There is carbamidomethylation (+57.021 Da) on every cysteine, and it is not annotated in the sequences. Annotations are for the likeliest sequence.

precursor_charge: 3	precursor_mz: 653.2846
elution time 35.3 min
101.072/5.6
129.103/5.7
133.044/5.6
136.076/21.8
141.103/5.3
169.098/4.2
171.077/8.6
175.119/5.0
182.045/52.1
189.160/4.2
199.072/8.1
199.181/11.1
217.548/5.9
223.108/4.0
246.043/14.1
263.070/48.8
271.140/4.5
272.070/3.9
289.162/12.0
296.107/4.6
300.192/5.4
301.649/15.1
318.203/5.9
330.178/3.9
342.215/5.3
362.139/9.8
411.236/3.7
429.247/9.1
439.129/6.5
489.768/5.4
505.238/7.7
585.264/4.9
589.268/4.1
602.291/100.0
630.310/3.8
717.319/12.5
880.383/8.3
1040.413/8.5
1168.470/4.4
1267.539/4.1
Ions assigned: y5 at 602.291, b2 at 263.070, imm. Y at 136.076, y5²⁺ at 301.649, y6 at 717.319, y2 at 289.162, b3 at 362.139, int(VSK[GG]) at 429.247, y8 at 1040.413, y7 at 880.383, b2-CH4SO at 199.072, y4 at 505.238, int(CYD) at 439.129, imm. C(cam) at 133.044, imm. Q at 101.072, int(K[GG]V) at 342.215, y1 at 175.119, y5-NH3 at 585.264, y9 at 1168.470, y10 at 1267.539, int(SK[GG]) at 330.178, int(VSK[GG]-H2O) at 411.236
Ranked matches:
1) DM[Oxidation]VSK[GG]VQCYDPSENR	0.99
Chemical formula: C78H124N24O31S2 | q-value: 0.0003 | Stretches of unproven order: D1-M2, S4-K5, S12-E13

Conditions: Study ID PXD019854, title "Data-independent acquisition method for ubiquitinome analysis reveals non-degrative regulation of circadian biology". The sample under study is from Homo sapiens. Digestion enzyme: trypsin. Recorded with HCD fragmentation (instrument: Q Exactive).